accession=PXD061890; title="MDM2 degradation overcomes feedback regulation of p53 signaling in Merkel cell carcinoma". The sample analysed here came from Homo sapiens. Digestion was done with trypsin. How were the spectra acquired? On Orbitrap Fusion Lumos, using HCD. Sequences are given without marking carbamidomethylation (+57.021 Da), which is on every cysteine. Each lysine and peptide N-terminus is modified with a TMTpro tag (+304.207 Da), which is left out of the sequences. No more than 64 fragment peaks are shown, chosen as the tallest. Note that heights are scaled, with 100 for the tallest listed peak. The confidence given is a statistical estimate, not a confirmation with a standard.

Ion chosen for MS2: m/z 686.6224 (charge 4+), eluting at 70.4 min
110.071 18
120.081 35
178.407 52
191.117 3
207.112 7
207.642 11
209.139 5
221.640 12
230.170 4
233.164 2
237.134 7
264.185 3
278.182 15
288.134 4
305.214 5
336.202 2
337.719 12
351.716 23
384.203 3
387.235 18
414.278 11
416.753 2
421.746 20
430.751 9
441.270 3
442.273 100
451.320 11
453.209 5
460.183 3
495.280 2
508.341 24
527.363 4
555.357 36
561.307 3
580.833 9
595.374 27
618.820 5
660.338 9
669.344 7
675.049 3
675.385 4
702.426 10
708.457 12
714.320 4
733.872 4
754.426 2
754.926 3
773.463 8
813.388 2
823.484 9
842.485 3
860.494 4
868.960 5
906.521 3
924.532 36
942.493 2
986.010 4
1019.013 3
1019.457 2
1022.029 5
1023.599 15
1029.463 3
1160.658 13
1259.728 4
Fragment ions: 110.071 = imm. H, 120.081 = imm. F, 209.139 = VH-CO internal, 221.640 = b1^2, 237.134 = VH internal, 278.182 = b2^2, 305.214 = cleaved tag, 336.202 = VHV internal, 351.716 = b3^2, 384.203 = FVH internal, 387.235 = b4^2, 414.278 = a1, 421.746 = b5-H2O^2, 430.751 = b5^2, 442.273 = b1, 451.320 = y1, 453.209 = HVTD internal, 495.280 = b6-H2O^2, 508.341 = y2, 527.363 = a2, 555.357 = b2, 561.307 = b7^2, 580.833 = y8^2, 595.374 = y3, 618.820 = b8^2, 660.338 = b9-H2O^2, 669.344 = b9^2, 702.426 = b3, 708.457 = y4, 733.872 = b10-H2O^2, 754.426 = y11^2, 754.926 = y11^2+i, 773.463 = b4, 823.484 = y5, 842.485 = b5-H2O, 860.494 = b5, 868.960 = y13^2, 906.521 = y6-H2O, 924.532 = y6, 942.493 = y14^2, 986.010 = y15^2, 1023.599 = y7, 1160.658 = y8, 1259.728 = y9
Suggested sequence: HIFASFNDTFVHVTDLSGK, probability 0.99
PTMs: only the fixed ones | Formula: C114[13C]14H193N27[15N]4O35 | Error: -0.8 ppm | Protein: Small ribosomal subunit protein uS11 (RPS14, P62263) | Location: 32-50 | Measured neutral mass: 2742.460 Da | Specificity: one end was not made by the enzyme